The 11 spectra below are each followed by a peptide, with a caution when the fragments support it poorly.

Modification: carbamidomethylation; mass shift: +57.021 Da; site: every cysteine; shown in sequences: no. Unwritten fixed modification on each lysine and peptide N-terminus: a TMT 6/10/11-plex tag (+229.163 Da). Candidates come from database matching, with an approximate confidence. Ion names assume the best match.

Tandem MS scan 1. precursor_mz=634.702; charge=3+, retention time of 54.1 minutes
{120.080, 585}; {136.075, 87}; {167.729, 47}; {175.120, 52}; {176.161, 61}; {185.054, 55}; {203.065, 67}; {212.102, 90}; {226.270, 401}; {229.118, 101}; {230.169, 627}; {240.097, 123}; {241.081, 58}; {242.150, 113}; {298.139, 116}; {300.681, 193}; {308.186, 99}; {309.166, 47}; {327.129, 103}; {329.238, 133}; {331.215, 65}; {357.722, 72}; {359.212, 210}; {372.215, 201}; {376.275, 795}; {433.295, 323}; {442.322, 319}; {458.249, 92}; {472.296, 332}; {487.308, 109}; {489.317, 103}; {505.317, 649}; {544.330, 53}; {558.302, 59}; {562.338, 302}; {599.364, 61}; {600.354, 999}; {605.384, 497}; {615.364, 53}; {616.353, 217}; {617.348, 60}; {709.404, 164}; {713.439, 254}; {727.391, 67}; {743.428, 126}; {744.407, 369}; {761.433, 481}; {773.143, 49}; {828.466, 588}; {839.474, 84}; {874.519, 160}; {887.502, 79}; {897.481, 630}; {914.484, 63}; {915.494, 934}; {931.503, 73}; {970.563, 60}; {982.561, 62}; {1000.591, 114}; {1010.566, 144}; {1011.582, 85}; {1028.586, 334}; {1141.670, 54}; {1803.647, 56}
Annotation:
185.054: internal-DS-H2O
203.065: internal-DS
229.118: internal-ID
230.169: cleaved tag
242.150: internal-LQ
308.186: y3-H2O++
331.215: a1+
359.212: b1+
372.215: y4-H2O++
376.275: y1+
472.296: b2+
487.308: y2-H2O+
505.317: y2+
600.354: b3+
615.364: y3-H2O+
616.353: y3-NH3+
713.439: b4+
743.428: y4-H2O+
744.407: y4-NH3+
761.433: y4+
828.466: b5+
874.519: y5+
887.502: a6+
897.481: b6-H2O+
915.494: b6+
1000.591: a7+
1010.566: b7-H2O+
1028.586: b7+
1141.670: b8+
ID: ELQIDSLLQQEK [99%]

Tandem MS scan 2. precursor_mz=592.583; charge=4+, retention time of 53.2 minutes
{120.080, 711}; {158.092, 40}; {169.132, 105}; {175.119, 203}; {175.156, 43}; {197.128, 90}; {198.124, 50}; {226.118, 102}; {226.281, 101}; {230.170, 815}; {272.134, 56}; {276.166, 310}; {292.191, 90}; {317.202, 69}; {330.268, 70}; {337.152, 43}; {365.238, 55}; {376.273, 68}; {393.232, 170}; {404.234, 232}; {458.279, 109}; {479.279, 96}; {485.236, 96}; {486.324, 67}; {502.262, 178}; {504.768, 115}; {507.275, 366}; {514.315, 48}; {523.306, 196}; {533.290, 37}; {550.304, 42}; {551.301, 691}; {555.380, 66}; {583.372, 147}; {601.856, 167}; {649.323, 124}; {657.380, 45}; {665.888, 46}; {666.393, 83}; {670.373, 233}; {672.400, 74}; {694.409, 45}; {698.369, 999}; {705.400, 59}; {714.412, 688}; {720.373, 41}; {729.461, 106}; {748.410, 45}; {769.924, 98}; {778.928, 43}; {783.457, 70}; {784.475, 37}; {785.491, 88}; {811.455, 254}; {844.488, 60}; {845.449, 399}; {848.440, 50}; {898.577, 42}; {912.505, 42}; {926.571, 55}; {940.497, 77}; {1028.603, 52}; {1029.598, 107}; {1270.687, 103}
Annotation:
120.080: imm(F)
158.092: y1-NH3+
169.132: internal-PV-CO
175.119: y1+
197.128: internal-PV
198.124: internal-PQ-CO
226.118: internal-PQ
230.170: cleaved tag
276.166: y2+
317.202: b1+
404.234: b2+
485.236: y4-NH3+
486.324: internal-QK
502.262: y4+
523.306: a3+
533.290: b3-H2O+
551.301: b3+
583.372: internal-PQK
601.856: y8++
649.323: y5+
657.380: y9-NH3++
665.888: y9++
670.373: a4+
698.369: b4+
705.400: y10-H2O++
714.412: y10++
769.924: y11-H2O++
778.928: y11++
783.457: a5+
811.455: b5+
845.449: y7+
912.505: a6+
926.571: internal-PQKPVF
940.497: b6+
ID: SSFFIEPQKPVFPETR [99%]

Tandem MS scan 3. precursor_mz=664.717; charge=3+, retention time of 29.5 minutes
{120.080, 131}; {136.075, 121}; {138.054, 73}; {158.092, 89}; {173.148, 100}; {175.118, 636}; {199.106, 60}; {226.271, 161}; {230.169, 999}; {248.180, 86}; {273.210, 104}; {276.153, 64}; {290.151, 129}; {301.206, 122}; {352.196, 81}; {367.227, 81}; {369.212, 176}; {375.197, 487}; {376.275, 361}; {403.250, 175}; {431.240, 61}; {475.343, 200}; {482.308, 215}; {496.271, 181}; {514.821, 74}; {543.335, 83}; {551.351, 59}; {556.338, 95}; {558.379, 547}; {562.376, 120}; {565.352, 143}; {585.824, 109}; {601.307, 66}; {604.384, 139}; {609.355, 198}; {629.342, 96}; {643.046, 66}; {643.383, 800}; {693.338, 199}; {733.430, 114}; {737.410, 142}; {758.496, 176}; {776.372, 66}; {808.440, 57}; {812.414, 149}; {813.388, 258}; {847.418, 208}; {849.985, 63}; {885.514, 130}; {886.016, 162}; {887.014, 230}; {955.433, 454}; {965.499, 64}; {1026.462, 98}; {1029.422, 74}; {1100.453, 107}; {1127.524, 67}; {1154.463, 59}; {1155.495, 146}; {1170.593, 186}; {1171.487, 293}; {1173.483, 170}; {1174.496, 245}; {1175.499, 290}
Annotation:
230.169: cleaved tag
376.275: y1+
403.250: a2+
431.240: b2+
475.343: y2+
558.379: y6++
562.376: y3+
643.383: precursor-CH4SO+++
758.496: y5+
813.388: b6-CH4SO+
ID: SNM(+15.99)SPDKPVSVK [90%]

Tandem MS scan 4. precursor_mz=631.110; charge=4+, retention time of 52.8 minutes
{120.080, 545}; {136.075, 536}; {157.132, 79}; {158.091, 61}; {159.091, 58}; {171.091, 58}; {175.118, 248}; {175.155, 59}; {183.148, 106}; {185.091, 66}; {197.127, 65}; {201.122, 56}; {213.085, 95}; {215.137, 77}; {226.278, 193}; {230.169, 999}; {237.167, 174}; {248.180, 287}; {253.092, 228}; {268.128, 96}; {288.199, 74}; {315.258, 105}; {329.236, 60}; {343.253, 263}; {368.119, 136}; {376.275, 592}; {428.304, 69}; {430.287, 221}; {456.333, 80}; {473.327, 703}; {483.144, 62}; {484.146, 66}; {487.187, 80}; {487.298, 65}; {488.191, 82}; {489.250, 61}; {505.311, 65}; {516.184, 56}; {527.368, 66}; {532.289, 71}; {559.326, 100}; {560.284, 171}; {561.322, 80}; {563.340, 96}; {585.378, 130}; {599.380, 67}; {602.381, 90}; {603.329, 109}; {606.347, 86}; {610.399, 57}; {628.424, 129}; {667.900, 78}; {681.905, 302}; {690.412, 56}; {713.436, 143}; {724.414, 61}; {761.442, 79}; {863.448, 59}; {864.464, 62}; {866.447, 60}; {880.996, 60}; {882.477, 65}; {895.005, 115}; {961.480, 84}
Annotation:
136.075: imm(Y)
230.169: cleaved tag
237.167: y2++
315.258: a1+
343.253: b1+
376.275: y1+
456.333: b2+
473.327: y2+
487.187: internal-EMEP
585.378: b3+
681.905: b7++
713.436: b4+
895.005: b11++
ID: ILEQYEKPLSEMEPK [99%]

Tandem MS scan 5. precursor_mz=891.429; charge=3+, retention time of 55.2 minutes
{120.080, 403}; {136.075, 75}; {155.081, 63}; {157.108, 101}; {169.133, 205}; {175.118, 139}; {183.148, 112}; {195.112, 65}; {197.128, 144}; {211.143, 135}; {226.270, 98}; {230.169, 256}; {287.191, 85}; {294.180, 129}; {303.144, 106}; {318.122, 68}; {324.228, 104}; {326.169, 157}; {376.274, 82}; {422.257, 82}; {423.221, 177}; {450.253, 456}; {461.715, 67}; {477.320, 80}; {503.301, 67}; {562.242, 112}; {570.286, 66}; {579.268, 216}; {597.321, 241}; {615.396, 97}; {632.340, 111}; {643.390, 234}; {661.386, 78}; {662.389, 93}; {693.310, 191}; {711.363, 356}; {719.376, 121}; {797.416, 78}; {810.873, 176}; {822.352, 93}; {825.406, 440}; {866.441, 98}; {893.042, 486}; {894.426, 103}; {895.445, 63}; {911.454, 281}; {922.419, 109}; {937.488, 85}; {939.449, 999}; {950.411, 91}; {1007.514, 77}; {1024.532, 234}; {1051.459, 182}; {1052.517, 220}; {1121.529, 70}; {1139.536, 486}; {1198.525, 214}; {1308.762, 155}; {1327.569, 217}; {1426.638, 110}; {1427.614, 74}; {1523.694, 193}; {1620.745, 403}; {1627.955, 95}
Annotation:
120.080: imm(F)
136.075: imm(Y)
157.108: y1-H2O+
169.133: internal-PV-CO
175.118: y1+
183.148: internal-IP-CO
195.112: internal-PP
197.128: internal-PV
211.143: internal-IP
230.169: cleaved tag
287.191: b1+
294.180: internal-PPV
318.122: y2-NH3+
326.169: internal-PVE
422.257: a2+
423.221: internal-PPVE
450.253: b2+
562.242: y4-NH3+
570.286: internal-PPVEF
579.268: y4+
597.321: b3+
693.310: y5+
711.363: b4+
797.416: a5+
810.873: y13++
822.352: y6+
825.406: b5+
911.454: a6+
922.419: b6-NH3+
939.449: b6+
950.411: y7+
1051.459: y8+
1198.525: y9+
1327.569: y10+
1426.638: y11+
1523.694: y12+
1620.745: y13+
ID: GYFNNNIPPVEFTQENPFCR [99%]

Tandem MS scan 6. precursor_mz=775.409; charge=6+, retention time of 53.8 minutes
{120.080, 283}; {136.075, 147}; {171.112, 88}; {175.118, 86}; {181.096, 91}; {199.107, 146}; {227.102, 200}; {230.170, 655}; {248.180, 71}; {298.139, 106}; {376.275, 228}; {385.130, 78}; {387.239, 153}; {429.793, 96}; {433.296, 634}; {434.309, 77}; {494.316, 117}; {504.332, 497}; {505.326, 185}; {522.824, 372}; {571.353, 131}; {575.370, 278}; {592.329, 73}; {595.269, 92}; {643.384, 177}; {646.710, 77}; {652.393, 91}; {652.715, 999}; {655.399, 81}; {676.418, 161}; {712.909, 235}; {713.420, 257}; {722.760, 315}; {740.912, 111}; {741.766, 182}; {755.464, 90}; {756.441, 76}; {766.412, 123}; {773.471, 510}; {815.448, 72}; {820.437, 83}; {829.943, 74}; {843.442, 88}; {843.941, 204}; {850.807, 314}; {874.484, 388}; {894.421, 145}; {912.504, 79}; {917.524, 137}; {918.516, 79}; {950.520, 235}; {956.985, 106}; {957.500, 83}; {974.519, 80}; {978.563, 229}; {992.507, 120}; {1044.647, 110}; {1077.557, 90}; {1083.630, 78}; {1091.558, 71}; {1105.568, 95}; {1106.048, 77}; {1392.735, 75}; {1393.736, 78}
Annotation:
120.080: imm(F)
171.112: internal-GI
181.096: internal-PT-H2O
199.107: internal-PT
230.170: cleaved tag
376.275: y1+
387.239: y6++
433.296: y2+
494.316: b5++
504.332: y3+
522.824: b6++
571.353: b7++
575.370: y4+
595.269: internal-PIGPDD
652.715: b13+++
655.399: b9++
676.418: y5+
712.909: b10++
722.760: b15+++
741.766: b16+++
755.464: y6-H2O+
773.471: y6+
815.448: internal-PADSSK
850.807: b19+++
874.484: b20+++
917.524: y8+
950.520: b22+++
978.563: b13++
1044.647: b6+
1077.557: y9+
1083.630: b15++
ID: KEGITGPPADSSKPIGPDDAIDALSSDFTCGSPTAAGK [99%]

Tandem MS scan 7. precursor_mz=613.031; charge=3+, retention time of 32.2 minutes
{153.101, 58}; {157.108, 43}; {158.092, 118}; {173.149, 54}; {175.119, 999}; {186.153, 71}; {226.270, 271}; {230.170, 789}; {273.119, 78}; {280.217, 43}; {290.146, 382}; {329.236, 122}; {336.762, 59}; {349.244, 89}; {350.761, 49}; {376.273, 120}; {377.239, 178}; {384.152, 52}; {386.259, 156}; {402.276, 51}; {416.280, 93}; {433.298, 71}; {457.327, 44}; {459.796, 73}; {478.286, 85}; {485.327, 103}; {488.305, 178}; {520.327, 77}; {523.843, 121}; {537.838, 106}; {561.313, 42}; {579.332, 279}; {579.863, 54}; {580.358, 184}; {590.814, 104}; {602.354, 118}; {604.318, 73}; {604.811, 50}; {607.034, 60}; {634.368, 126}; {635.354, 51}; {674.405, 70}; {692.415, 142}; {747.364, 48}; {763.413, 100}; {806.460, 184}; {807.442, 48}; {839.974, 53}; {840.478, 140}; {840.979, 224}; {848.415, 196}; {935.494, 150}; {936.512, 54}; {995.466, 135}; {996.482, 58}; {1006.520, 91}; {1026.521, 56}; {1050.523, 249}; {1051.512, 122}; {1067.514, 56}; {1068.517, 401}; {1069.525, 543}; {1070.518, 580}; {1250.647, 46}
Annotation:
230.170: cleaved tag
350.761: b2++
376.273: y1+
416.280: b3++
433.298: y2+
459.796: b4++
488.305: b5++
520.327: y3+
537.838: b6++
602.354: b7++
607.034: precursor-H2O+++
634.368: y4+
763.413: y5+
1006.520: y8+
1250.647: y10+
ID: KLMSGVENSGK [90%]

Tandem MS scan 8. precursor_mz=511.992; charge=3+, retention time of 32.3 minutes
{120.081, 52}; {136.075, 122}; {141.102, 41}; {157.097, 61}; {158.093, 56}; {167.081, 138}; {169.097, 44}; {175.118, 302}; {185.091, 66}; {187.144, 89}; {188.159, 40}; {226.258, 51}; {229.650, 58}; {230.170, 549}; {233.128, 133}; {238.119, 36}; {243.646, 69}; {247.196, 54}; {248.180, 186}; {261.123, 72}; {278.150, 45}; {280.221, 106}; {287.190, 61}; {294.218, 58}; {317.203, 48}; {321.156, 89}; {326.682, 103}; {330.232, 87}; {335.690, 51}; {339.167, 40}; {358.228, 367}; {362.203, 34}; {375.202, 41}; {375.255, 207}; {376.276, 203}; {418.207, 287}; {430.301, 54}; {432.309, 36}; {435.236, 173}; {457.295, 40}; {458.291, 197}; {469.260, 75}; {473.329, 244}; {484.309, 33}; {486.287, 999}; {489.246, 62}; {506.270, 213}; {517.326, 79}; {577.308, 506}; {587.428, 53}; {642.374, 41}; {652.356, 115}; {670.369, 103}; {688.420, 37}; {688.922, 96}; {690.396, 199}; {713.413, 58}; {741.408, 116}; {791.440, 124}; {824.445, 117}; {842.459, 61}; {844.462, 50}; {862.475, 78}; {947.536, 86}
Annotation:
120.081: imm(F)
230.170: cleaved tag
294.218: b1++
376.276: y1+
473.329: y2+
587.428: b1+
947.536: y6+
ID: KPETFPK [65%]; else KTMEIPK [25%]

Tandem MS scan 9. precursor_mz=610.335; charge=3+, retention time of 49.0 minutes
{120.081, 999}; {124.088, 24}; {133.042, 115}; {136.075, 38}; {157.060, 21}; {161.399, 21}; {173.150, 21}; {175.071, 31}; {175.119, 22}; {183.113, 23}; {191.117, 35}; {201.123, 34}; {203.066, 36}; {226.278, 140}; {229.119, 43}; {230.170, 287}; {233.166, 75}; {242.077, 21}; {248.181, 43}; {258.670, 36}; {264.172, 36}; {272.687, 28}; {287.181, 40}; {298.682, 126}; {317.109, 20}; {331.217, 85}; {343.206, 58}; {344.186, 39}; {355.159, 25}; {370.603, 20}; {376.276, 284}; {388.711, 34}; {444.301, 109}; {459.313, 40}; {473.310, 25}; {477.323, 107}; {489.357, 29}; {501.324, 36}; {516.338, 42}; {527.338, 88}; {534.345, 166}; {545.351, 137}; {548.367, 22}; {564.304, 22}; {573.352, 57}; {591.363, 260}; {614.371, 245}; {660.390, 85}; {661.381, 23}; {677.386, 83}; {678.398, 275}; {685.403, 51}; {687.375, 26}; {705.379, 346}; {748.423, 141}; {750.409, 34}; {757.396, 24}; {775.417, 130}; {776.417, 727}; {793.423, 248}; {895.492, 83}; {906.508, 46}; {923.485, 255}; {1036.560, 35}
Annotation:
120.081: imm(F)
133.042: imm(C(cam))
175.071: internal-DS-CO
201.123: internal-LD-CO
203.066: internal-DS
229.119: internal-LD
230.170: cleaved tag
258.670: y3-H2O++
287.181: y4-H2O++
317.109: internal-DSGG
331.217: b1+
376.276: y1+
444.301: b2+
459.313: y2-H2O+
477.323: y2+
516.338: y3-H2O+
527.338: b3-H2O+
534.345: y3+
545.351: b3+
573.352: y4-H2O+
591.363: y4+
660.390: y5-H2O+
677.386: a4+
678.398: y5+
687.375: b4-H2O+
705.379: b4+
748.423: a5+
775.417: y6-H2O+
776.417: b5+
793.423: y6+
895.492: a6+
906.508: y7+
923.485: b6+
1036.560: b7+
ID: TLTCAFLDSGGTK [99%]

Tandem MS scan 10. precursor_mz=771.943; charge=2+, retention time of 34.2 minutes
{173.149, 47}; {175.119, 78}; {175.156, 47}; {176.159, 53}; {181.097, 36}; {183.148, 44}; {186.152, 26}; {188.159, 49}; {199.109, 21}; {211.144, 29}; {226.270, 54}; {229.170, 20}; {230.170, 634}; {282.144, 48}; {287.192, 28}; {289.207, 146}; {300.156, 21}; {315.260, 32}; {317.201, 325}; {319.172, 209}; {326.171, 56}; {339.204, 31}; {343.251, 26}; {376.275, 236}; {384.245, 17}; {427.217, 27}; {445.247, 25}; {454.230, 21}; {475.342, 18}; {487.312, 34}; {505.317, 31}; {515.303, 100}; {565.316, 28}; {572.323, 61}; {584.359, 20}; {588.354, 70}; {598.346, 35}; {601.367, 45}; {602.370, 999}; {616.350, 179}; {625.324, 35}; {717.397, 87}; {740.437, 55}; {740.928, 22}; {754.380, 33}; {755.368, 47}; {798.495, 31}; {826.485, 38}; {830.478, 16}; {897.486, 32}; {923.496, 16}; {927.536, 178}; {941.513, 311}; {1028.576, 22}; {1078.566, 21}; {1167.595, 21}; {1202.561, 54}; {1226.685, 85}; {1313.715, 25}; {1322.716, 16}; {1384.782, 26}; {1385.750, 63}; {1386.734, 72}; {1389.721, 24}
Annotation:
181.097: internal-PT-H2O
183.148: internal-PI-CO
199.109: internal-PT
211.144: internal-PI
230.170: cleaved tag
282.144: internal-PTT-H2O
289.207: a1+
300.156: internal-PTT
317.201: b1+
326.171: internal-PID
376.275: y1+
427.217: internal-TPID
487.312: a3+
505.317: y2+
515.303: b3+
565.316: y8++
584.359: y3-H2O+
588.354: a4+
598.346: b4-H2O+
602.370: y3+
616.350: b4+
717.397: y4+
798.495: a6+
826.485: b6+
830.478: y5+
923.496: b7-H2O+
927.536: y6+
941.513: b7+
1028.576: y7+
1167.595: b9+
1226.685: y9+
ID: SPTTPIDPEK [99%]

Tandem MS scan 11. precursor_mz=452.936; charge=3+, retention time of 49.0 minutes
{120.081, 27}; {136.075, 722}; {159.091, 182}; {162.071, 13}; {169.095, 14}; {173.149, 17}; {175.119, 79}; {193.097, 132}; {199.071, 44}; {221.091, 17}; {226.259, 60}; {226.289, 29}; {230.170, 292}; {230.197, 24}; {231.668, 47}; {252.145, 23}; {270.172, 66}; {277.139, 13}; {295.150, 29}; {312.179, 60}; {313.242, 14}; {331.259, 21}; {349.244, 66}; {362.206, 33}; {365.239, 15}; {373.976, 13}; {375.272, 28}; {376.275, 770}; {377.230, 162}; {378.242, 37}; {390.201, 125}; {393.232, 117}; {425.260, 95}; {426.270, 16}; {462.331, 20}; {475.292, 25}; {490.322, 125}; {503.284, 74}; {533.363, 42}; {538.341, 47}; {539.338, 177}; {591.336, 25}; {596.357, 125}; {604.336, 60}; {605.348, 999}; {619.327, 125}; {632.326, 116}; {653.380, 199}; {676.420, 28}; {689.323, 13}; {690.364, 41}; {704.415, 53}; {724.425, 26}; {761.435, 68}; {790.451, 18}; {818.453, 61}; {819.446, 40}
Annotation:
120.081: imm(F)
136.075: imm(Y)
193.097: internal-GY-CO
221.091: internal-GY
230.170: cleaved tag
270.172: y2++
349.244: a1+
376.275: y1+
462.331: a2+
490.322: b2+
539.338: y2+
596.357: y3+
605.348: b3+
653.380: y4+
676.420: a4+
704.415: b4+
761.435: b5+
818.453: b6+
ID: FIDVGGYK [99%]

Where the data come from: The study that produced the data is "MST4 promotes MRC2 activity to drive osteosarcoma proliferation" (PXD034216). The analysed material came from Homo sapiens. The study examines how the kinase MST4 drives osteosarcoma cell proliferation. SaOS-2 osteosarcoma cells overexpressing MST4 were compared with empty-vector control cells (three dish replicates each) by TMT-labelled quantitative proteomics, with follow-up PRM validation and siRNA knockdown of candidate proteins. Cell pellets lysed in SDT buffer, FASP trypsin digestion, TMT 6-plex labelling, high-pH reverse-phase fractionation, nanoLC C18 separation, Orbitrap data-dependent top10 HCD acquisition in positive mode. Experimental condition: strain: SaOS-2; material: osteosarcoma cells; tmt mix: MST4 overexpression and empty vector control, three replicates each. Digestion protease: trypsin. For these measurements the instrument was Orbitrap Fusion and fragmentation was done by HCD.